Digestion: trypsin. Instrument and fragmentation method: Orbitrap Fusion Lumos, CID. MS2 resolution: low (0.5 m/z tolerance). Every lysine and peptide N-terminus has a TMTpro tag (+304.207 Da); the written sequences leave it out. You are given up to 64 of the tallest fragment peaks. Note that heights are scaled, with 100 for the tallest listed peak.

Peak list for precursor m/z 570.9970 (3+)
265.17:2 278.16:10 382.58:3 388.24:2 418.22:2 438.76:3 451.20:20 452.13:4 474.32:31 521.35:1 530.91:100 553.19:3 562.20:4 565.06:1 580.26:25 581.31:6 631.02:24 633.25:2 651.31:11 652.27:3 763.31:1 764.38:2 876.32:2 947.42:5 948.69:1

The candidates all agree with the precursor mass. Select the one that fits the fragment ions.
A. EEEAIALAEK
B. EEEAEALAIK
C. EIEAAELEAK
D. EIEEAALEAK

A, namely EEEAIALAEK. Compare the matched b and y ions: 11 for A, 4 for B, 5 for C and 7 for D.

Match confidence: firm
Fragment ions: y1 451.20, y2 580.26, y3 651.31, y4 764.38, b4 763.31, b5 876.32, b5^2+ 438.76, b6 947.42, b6^2+ 474.32, b7^2+ 530.91, b9^2+ 631.02, y2-H2O 562.20, y3-H2O 633.25, y1 M+1 452.13, y2 M+1 581.31, y3 M+1 652.27